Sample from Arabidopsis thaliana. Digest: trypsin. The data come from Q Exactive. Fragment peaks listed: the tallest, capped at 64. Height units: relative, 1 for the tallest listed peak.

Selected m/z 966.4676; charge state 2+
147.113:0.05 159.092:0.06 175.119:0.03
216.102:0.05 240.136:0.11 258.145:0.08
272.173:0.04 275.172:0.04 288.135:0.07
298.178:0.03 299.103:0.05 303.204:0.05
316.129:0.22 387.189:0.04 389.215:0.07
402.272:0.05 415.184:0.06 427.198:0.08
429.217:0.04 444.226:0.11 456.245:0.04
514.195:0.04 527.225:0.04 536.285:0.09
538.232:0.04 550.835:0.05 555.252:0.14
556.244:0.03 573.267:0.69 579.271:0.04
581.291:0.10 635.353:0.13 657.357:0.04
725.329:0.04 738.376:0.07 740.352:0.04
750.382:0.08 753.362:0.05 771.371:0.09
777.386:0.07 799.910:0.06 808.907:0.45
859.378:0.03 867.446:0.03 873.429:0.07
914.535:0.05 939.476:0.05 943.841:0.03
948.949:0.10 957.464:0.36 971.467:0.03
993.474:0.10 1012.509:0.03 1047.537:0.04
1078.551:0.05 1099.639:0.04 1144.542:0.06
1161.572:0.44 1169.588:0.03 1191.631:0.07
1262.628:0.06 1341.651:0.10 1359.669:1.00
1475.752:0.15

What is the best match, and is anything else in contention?
WEKEPTPAGWDVFNQK (confidence 0.99)

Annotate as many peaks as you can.
y(1) (147.113); immonium W (159.092); y(2)-NH3 (258.145); y(2) (275.172); a(2) (288.135); b(2) (316.129); internal EKE (387.189); y(3) (389.215); b(3)-NH3 (427.198); b(3) (444.226); internal KEPT (456.245); internal PAGWD (527.225); y(4) (536.285); b(4)-H2O (555.252); b(4)-NH3 (556.244); b(4) (573.267); y(10)++ (581.291); y(5) (635.353); y(6) (750.382); b(6)-H2O (753.362); b(6) (771.371); y(14)-H2O++ (799.910); y(14)++ (808.907); y(15)++ (873.429); p-H2O++ (957.464); y(8) (993.474); y(10)-NH3 (1144.542); y(10) (1161.572); y(11) (1262.628); y(12)-H2O (1341.651); y(12) (1359.669)

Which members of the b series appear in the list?
b2, b3, b4 and b6.